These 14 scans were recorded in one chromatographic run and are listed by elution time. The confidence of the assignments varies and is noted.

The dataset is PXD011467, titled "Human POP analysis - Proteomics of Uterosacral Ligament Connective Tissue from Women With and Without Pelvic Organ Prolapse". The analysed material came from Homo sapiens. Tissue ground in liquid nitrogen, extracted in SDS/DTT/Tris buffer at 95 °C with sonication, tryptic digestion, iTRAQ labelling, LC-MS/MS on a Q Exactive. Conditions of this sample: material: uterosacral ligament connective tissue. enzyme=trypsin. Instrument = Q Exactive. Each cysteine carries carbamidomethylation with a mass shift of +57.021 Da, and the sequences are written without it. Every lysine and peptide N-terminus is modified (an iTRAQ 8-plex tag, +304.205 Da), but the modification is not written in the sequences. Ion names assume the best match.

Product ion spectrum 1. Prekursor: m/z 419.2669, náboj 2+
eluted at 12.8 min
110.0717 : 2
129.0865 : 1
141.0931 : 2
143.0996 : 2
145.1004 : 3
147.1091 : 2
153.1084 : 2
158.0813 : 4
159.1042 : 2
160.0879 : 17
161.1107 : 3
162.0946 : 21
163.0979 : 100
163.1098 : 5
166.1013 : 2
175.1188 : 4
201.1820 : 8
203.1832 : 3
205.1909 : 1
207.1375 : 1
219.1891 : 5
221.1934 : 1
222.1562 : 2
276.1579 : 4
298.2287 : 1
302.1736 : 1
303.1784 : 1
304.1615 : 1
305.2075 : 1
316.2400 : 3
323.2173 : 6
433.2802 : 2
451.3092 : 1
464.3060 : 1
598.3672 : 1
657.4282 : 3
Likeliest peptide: no reliable match

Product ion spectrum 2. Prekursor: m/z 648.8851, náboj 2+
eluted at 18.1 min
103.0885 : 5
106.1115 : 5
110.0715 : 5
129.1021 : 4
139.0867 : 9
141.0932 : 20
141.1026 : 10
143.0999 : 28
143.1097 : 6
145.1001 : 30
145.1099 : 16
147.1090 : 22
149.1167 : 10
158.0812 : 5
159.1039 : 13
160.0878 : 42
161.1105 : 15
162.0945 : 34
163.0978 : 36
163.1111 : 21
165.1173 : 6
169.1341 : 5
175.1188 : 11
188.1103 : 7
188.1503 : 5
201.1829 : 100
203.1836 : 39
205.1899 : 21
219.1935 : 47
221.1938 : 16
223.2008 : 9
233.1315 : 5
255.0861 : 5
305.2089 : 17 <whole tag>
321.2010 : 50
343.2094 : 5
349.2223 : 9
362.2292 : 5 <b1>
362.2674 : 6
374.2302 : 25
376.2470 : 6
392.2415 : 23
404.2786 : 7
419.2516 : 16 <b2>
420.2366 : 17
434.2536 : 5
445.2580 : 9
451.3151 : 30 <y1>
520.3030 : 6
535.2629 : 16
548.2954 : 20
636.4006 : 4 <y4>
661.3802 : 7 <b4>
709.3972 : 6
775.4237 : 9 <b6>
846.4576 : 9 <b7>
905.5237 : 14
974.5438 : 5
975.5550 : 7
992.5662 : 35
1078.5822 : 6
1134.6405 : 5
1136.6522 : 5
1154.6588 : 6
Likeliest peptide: GGIEGGAK
Assignment confidence: about even, 60%

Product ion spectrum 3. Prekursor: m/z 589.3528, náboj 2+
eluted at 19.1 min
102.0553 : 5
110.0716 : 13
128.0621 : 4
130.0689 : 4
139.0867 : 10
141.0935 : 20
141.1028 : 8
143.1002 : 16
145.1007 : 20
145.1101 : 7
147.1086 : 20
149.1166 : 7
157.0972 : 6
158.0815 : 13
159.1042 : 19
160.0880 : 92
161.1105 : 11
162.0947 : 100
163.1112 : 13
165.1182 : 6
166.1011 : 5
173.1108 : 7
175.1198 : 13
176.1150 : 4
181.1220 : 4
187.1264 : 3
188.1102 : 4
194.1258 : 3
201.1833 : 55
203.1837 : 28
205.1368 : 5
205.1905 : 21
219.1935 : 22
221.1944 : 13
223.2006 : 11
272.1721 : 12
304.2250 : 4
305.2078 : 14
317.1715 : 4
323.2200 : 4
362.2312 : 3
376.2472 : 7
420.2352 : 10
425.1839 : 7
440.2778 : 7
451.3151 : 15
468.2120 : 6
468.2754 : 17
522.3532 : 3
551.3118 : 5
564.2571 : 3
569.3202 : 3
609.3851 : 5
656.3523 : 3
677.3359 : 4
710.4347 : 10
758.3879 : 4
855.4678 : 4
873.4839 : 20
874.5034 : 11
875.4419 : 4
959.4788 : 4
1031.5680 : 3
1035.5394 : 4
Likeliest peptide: no confident match

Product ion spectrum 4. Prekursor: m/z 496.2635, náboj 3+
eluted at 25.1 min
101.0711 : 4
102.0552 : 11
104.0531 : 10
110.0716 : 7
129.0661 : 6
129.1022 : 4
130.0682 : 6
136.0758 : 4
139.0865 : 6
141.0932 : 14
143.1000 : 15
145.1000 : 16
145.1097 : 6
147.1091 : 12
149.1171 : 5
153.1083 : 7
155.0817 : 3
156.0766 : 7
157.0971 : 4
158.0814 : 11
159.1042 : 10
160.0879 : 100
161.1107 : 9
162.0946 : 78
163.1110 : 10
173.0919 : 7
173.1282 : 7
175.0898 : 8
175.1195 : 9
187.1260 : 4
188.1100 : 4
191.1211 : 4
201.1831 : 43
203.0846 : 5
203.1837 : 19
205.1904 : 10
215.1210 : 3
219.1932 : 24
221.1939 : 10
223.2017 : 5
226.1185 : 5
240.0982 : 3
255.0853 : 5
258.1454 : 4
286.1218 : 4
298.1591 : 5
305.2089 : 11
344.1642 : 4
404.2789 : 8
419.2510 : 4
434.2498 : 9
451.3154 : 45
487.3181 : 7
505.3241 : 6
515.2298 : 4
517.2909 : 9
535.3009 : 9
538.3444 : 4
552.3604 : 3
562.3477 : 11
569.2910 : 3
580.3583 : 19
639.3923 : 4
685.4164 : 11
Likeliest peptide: none found

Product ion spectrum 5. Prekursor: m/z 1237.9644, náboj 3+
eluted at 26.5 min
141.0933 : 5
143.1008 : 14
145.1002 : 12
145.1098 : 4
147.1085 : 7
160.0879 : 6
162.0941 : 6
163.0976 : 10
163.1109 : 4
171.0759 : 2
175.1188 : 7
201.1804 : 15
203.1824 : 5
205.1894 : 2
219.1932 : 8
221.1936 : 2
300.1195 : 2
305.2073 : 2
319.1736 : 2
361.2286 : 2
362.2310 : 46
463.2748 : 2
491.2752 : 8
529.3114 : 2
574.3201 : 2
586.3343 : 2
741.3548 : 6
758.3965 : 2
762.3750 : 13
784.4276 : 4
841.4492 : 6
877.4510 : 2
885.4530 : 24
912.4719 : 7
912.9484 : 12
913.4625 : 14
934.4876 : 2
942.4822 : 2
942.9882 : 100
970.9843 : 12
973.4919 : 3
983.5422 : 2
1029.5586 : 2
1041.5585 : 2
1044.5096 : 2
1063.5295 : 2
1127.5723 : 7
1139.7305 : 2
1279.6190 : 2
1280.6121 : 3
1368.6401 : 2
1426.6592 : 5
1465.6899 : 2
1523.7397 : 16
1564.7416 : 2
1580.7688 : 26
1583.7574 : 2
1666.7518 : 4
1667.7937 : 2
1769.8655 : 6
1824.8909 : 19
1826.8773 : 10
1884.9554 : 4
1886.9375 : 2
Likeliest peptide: unidentified

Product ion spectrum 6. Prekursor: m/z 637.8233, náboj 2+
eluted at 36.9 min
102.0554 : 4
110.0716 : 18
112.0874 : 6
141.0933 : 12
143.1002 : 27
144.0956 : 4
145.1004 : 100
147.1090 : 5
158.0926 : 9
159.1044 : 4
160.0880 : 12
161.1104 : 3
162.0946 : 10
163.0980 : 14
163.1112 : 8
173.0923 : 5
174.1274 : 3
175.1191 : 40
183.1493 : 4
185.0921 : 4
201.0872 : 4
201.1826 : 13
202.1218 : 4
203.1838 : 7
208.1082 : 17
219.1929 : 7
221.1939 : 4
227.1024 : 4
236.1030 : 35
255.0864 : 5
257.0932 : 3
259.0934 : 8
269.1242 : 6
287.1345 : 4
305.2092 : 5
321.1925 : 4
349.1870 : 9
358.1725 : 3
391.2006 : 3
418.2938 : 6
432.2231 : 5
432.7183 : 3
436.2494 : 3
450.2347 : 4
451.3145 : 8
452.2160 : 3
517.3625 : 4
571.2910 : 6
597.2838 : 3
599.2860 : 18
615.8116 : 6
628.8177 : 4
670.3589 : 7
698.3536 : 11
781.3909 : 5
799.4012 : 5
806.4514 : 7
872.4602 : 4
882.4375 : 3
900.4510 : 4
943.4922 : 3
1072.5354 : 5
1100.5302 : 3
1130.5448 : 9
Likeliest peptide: unidentified

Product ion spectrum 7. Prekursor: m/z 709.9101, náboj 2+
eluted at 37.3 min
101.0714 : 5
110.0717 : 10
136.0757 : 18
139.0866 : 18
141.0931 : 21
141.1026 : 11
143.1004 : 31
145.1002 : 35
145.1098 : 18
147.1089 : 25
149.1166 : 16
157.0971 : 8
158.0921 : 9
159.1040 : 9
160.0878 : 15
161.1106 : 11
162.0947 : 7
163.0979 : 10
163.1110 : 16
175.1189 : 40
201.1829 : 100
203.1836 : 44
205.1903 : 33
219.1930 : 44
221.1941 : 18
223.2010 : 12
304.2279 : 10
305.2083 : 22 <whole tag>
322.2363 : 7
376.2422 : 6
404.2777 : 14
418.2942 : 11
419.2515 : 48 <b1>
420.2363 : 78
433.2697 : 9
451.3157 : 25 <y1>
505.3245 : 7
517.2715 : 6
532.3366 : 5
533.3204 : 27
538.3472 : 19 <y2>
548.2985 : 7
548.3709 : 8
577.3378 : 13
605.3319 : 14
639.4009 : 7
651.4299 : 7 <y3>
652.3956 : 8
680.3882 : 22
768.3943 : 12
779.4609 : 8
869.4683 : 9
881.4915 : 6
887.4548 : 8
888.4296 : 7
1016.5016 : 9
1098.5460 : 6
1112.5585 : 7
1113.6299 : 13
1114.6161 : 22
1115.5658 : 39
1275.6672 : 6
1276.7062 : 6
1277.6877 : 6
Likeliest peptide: NTTM(ox)LSK
Assignment confidence: less likely, 35%
Other candidates: NMFAISK (less likely, 20%)
The fragments do not clearly separate these candidates.

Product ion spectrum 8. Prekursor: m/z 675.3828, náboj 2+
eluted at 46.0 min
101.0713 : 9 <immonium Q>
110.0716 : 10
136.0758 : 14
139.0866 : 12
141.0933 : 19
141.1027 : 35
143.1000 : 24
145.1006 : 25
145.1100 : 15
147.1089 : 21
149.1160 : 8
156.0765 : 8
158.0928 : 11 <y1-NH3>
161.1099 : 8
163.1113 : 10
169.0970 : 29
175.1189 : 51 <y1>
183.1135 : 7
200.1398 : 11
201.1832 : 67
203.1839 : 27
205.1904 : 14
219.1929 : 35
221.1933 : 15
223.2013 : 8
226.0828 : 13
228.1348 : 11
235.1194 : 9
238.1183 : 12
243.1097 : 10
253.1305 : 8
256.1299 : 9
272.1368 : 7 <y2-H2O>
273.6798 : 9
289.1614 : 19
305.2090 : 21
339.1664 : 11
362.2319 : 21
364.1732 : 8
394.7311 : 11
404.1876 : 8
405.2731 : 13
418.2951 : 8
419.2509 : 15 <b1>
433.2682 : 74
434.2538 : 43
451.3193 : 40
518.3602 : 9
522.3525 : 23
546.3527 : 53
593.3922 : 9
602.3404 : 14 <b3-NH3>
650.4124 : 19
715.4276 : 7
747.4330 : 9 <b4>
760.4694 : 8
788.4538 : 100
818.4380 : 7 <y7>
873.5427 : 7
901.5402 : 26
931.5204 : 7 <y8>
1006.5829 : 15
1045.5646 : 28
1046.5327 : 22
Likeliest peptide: NLSQILSDR
Assignment confidence: about even, 60%
Further peaks fit a co-eluting peptide: GALQNIIPASTGAAK, charge 3, m/z 674.07; its peaks: 433.2682 b2 | 451.3193 y1 | 522.3525 y2 | 546.3527 b3 | 593.3922 y3 | 650.4124 y4 | 788.4538 b5 | 901.5402 b6 | 1006.5829 y8

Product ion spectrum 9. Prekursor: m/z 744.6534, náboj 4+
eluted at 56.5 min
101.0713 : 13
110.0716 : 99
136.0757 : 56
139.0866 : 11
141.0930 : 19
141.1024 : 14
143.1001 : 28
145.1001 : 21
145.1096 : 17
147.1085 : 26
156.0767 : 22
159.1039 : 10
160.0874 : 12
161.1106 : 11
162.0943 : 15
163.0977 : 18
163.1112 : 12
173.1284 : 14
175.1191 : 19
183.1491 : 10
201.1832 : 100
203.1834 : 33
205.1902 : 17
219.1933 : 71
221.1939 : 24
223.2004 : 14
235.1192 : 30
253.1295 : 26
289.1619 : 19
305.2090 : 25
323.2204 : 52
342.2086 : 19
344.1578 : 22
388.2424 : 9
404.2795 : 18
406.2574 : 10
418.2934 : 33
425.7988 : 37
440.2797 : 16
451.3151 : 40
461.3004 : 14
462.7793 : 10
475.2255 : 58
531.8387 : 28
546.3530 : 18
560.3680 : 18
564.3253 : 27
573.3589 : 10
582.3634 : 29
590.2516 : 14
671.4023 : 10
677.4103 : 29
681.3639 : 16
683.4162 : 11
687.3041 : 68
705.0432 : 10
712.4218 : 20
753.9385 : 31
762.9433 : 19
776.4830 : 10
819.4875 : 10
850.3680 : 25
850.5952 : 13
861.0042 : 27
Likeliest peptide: unidentified
A peptide near this m/z would explain some peaks: LKPDTPYTITVSSLYPDGEGGR, charge 4, m/z 744.40; its peaks: 175.1191 y1 | 289.1619 y3 | 475.2255 y5 | 590.2516 y6 | 687.3041 y7 | 850.3680 y8 | 850.5952 b2

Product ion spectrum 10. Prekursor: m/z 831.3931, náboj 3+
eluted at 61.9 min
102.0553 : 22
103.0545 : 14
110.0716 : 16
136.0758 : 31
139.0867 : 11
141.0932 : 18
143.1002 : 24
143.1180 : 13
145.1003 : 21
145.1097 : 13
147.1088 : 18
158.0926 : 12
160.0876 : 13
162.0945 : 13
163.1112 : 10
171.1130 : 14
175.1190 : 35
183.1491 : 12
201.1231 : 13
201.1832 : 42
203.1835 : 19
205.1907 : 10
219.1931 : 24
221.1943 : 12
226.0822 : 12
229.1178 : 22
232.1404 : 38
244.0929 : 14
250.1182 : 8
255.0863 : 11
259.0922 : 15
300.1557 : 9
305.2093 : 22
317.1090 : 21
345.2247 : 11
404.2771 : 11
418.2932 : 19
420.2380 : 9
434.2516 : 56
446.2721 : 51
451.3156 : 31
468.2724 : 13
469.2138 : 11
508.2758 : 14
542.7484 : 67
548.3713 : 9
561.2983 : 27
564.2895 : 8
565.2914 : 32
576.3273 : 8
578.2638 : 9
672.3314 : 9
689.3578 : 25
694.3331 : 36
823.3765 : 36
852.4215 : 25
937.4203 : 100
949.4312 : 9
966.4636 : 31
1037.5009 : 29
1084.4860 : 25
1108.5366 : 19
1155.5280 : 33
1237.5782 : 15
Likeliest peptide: none found

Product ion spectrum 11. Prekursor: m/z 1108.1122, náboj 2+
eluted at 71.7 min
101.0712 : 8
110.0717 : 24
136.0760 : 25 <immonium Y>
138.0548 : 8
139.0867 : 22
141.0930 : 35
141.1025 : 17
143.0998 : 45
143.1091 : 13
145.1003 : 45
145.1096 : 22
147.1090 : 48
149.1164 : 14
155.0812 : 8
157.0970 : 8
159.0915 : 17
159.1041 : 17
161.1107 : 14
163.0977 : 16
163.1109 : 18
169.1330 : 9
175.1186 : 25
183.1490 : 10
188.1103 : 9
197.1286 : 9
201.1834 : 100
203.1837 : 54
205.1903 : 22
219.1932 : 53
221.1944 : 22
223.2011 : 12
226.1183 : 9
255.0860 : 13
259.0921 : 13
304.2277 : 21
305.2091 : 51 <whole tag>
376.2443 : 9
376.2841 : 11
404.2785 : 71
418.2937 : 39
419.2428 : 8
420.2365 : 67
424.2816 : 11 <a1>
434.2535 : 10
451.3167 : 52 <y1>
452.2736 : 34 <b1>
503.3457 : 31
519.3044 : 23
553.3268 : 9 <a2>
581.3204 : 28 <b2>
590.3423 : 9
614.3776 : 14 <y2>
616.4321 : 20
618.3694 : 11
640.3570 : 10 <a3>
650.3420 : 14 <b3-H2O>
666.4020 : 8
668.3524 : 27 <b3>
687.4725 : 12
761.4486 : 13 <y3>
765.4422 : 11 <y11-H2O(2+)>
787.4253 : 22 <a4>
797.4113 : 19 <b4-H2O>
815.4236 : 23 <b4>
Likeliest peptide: FESFPAGSTLIFYK
Assignment confidence: more likely than not, 80%

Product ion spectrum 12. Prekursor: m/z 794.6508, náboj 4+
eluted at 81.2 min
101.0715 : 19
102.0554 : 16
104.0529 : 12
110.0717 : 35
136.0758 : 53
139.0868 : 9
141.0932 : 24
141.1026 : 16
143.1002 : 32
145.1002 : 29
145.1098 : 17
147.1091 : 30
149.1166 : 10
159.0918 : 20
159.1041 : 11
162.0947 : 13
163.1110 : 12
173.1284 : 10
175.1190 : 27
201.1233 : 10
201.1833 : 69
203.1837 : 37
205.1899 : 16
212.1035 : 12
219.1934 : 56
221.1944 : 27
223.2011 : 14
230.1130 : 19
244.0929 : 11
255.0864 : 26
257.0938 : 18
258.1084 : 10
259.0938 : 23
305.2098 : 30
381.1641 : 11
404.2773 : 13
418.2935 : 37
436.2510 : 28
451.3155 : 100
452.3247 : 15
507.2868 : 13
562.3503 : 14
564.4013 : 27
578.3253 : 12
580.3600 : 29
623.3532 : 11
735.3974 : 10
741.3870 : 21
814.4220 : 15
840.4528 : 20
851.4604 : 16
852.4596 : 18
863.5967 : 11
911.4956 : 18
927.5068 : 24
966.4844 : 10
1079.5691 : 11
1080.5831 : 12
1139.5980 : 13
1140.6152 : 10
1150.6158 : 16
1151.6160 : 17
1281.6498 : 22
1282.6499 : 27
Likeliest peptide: none found
A peptide near this m/z would explain some peaks: MALDVEIATYR, charge 2, m/z 793.43; its peaks: 175.1190 y1 | 507.2868 b2 | 623.3532 y5 | 735.3974 b4 | 851.4604 y7 | 966.4844 y8 | 1079.5691 y9 | 1150.6158 y10

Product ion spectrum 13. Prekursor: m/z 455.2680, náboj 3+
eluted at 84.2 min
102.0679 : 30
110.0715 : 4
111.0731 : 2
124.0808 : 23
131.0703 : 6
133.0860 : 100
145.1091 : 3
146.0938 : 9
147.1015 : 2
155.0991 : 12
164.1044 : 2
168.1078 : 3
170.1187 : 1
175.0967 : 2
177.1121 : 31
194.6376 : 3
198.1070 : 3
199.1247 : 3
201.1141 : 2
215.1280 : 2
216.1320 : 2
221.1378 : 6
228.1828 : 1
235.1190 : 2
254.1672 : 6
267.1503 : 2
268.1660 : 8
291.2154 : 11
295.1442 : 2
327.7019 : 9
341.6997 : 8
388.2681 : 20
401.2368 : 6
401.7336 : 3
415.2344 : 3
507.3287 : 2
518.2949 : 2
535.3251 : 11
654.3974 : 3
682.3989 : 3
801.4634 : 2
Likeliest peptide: no confident match

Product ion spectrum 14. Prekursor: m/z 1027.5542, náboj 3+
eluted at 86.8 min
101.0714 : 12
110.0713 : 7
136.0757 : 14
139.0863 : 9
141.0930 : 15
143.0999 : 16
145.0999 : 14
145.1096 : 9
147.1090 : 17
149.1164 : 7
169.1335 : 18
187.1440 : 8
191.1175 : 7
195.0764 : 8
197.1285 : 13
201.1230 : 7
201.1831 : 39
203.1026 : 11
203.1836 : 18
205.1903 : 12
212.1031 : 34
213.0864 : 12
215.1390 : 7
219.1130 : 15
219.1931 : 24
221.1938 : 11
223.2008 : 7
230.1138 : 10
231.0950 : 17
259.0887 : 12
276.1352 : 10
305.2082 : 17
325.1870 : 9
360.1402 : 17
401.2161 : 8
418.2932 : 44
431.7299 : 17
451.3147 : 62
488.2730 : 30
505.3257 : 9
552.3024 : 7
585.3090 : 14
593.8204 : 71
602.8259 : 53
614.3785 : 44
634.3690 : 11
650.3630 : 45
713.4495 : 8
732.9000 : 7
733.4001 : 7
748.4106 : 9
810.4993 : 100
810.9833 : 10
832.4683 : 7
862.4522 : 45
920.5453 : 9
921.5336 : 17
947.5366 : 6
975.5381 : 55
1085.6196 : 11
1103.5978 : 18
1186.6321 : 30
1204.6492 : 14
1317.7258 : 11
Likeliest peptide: not identified